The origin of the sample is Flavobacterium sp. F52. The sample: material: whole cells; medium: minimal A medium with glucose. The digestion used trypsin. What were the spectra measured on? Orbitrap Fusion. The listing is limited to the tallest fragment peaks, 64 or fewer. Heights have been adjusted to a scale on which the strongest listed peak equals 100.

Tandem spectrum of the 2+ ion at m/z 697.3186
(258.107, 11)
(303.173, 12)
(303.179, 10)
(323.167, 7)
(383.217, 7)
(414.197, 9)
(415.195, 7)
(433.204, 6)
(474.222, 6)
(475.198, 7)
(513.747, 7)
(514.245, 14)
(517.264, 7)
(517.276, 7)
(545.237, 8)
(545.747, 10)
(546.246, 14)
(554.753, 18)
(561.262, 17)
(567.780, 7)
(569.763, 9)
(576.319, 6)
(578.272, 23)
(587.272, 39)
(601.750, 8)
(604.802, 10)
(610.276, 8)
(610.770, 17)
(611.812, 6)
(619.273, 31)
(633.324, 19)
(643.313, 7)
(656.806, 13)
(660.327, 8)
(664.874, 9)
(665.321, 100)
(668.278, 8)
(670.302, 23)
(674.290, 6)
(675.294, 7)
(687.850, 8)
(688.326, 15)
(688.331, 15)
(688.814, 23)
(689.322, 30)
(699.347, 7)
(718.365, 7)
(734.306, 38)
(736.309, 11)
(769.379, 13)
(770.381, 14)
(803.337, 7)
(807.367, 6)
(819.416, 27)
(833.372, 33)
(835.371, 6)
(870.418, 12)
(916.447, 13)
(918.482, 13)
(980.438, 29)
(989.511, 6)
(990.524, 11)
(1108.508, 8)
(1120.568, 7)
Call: GVEQFVM[+15.9949]GM[+15.9949]AHR
Confidence: 99%
Mods: oxidation on M7 and oxidation on M9
Mass error: -3.7 ppm
Share of listed intensity explained: 51%
Neutral mass: 1392.623 Da
Order not fixed by the main ion series: G1-V2, G8-M9, A10-R12
Explained peaks: y3 (383.217), b4 (414.197), y9-NH3^2 (546.246), y9^2 (554.753), b5 (561.262), y5 (587.272), b11-NH3^2 (601.750), y10-NH3^2 (610.770), y10^2 (619.273), b6-NH3 (643.313), b6 (660.327), precursor-CH4SO^2 (665.321), y6-CH4SO (670.302), precursor-NH3^2 (688.814), y6 (734.306), y7-CH4SO (769.379), b7 (807.367), y7 (833.372), y8-CH4SO (916.447), y8 (980.438), y9 (1108.508)